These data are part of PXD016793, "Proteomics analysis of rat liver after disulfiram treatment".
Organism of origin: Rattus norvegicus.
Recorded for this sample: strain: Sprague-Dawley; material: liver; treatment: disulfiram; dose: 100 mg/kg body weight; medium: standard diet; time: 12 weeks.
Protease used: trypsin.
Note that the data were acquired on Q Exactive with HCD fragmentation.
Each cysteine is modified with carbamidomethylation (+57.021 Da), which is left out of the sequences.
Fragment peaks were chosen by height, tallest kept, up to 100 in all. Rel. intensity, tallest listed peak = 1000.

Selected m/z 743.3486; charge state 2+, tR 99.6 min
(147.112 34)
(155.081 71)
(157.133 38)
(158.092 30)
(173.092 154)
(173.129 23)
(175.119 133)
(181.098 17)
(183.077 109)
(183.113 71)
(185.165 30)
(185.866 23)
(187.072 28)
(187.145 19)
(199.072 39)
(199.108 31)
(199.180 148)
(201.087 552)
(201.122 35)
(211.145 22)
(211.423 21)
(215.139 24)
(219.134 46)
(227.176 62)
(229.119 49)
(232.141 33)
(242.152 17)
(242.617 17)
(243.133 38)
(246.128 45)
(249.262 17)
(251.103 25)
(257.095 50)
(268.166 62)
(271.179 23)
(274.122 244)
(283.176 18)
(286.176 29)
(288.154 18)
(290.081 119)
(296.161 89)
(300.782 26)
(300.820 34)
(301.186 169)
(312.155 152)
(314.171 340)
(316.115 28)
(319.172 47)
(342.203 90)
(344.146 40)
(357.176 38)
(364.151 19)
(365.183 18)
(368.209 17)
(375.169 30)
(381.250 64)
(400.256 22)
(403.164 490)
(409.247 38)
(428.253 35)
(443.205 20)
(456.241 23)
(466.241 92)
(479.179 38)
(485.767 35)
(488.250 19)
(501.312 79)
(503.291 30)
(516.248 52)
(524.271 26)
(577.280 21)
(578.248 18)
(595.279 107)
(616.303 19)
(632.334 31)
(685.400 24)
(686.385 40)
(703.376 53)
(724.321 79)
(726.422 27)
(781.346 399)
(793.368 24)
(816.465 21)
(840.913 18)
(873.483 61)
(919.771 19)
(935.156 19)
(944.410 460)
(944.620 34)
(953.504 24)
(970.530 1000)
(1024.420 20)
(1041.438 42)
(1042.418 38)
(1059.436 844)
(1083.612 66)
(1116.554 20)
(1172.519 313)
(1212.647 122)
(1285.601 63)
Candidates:
  EALIDYGEEFSGR [confident, 99%]
Mods: none
Molecular formula: C65H96N16O24
Monoisotopic mass: 1484.6783 Da
Explained intensity: 51%
Observed mass: 1484.683 Da
Order not fixed by the main ion series: E1-A2
Marked peaks: y9 (1059.436), b2 (201.087), y8 (944.410), y7 (781.346), b3 (314.171), y10 (1172.519), a2 (173.092), int(LI-CO) (199.180), y1 (175.119), b2-H2O (183.077), y5 (595.279), y4 (466.241), int(LID) (342.203), b3-H2O (296.161), y6 (724.321), y11 (1285.601), int(LI) (227.176), int(ID) (229.119), y3 (319.172), b4-H2O (409.247), y9-NH3 (1042.418), int(YGEE) (479.179), int(ID-CO) (201.122), y2 (232.141), y1-NH3 (158.092), a3 (286.176), int(GEE) (316.115), int(GE) (187.072), b5-H2O (524.271), int(EFS) (364.151)